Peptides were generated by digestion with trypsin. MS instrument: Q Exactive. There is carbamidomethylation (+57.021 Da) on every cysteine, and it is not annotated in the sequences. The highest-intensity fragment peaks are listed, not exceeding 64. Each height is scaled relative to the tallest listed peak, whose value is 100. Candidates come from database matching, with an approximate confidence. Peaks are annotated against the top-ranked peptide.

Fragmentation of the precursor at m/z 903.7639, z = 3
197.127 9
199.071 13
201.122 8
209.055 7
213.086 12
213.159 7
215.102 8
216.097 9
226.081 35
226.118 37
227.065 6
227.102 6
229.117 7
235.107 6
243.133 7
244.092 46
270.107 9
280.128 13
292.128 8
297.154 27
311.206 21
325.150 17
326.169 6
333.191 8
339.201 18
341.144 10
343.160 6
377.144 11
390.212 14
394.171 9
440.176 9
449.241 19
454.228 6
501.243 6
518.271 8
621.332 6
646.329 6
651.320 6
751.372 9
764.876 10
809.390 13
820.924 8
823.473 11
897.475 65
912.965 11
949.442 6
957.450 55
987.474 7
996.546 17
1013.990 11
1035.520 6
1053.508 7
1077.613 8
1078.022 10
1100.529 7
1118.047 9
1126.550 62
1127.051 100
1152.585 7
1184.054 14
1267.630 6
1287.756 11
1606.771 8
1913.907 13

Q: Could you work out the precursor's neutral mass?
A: (m/z − 1.00728) × 3 = 2708.270 Da.

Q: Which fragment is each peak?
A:
m/z 333.191: y2
m/z 390.212: y3
m/z 518.271: y4
m/z 646.329: y5
m/z 809.390: y6
m/z 1053.508: y8
m/z 1152.585: y9
m/z 1913.907: y15
m/z 957.450: y15^2+
m/z 1013.990: y16^2+
m/z 1078.022: y18^2+
m/z 1126.550: y19^2+
m/z 1184.054: y20^2+
m/z 244.092: b2
m/z 343.160: b3
m/z 501.243: y4-17
m/z 226.081: b2-18
m/z 227.065: b2-17
m/z 325.150: b3-18
m/z 440.176: b4-18
m/z 216.097: a2
m/z 226.118: int PGA
m/z 270.107: int DPG
m/z 339.201: int PGAI
m/z 341.144: int DPGA
m/z 1127.051: y19^2+ iso1

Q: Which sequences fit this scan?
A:
  ENVDPGAIPFMDRDVMLYQQGWK | 99%

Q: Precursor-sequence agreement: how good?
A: Taking 903.7648 as the calculated m/z, the error equals -1.0 ppm.